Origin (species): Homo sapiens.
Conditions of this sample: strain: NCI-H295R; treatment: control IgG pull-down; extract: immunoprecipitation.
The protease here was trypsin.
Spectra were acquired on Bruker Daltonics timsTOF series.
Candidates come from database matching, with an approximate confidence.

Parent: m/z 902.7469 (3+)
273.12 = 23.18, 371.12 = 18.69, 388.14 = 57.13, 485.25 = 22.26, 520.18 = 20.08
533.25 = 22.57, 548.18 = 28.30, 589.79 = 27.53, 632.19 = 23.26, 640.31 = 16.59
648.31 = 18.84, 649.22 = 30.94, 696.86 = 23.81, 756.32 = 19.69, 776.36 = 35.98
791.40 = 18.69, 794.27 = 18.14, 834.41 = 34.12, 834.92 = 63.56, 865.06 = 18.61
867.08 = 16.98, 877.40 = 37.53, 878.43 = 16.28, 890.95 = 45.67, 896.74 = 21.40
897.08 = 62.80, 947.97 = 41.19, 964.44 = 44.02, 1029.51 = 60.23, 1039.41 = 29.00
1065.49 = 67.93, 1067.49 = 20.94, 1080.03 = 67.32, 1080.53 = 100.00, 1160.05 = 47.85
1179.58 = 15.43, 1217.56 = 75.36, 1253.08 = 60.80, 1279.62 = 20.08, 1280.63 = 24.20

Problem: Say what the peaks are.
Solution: b3 = 273.12, b4-NH3 = 371.12, b4 = 388.14, y4 = 485.25, a5 = 520.18, y9++ = 533.25, b5 = 548.18, y10++ = 589.79, b6-NH3 = 632.19, y11++ = 640.31, y5 = 648.31, b6 = 649.22, y12++ = 696.86, y6 = 776.36, b7-H2O = 794.27, y15++ = 834.41, y15++ iso1 = 834.92, y7 = 877.40, y16++ = 890.95, precursor-H2O+++ = 896.74, precursor-NH3+++ = 897.08, y17++ = 947.97, y8 = 964.44, y18++ = 1029.51, b9 = 1039.41, y9 = 1065.49, y19++ = 1080.03, y19++ iso1 = 1080.53, y20++ = 1160.05, y21++ = 1217.56, y22++ = 1253.08, y11 = 1279.62, y11 iso1 = 1280.63

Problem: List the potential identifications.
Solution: NSADC[Carbamidomethyl]TYNLSSTLTLTSTQYNSHK
Estimated probability: 99%

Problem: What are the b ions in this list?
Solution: b3, b4, b5, b6 and b9.